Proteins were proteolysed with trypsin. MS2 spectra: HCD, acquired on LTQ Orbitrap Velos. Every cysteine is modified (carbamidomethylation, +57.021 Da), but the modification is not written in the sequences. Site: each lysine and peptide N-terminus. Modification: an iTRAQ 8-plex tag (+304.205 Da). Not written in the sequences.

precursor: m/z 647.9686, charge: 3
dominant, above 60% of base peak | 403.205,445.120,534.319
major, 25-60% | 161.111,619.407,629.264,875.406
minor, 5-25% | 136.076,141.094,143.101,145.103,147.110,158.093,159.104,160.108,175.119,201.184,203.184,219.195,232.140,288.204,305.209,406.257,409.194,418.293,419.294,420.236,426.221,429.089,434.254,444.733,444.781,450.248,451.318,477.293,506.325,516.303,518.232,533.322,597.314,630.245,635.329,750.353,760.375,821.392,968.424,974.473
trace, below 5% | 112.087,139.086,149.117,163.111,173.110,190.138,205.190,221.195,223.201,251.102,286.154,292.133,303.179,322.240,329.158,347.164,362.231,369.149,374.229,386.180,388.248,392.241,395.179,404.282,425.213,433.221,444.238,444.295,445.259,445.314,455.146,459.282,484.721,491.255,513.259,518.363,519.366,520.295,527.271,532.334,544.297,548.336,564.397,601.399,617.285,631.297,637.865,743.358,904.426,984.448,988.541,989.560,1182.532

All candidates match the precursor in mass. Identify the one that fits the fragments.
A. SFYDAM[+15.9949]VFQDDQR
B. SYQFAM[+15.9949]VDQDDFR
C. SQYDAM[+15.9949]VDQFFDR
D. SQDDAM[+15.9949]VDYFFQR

Answer: D

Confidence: firm, 99%
Matched peaks: immonium R-NH3 112.087, immonium Y 136.076, y1-NH3 158.093, y1 175.119, y2-NH3 286.154, y2 303.179, whole tag 305.209, b1 392.241, y3-NH3 433.221, y3 450.248, b2 520.295, y4 597.314, b3 635.329, y5-NH3 743.358, b4 750.353, y5 760.375, b5 821.392, y6 875.406, b6-CH4SO 904.426, b6 968.424, y7 974.473, b8 1182.532